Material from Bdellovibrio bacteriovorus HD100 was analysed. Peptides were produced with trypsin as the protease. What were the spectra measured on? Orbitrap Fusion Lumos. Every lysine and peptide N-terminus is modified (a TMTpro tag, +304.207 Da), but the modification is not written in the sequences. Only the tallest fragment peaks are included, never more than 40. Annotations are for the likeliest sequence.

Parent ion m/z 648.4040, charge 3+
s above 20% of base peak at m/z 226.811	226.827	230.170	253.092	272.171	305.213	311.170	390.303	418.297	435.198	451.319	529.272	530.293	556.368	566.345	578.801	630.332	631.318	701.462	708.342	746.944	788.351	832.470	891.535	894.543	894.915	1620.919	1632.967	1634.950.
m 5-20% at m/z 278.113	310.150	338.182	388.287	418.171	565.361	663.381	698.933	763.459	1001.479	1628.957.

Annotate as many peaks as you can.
{"y1 +K": 451.319, "y2 +D": 566.345, "y4 2+ +KI": 556.368, "y7 2+ +GLD": 698.933, "y8 2+ +E": 763.459, "b1 +I": 418.297, "b5": 832.470, "b8 2+ +KID": 746.944, "a1": 390.303, "intact tag": 305.213}

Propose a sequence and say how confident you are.
#1 IEGLDKIDK, 99%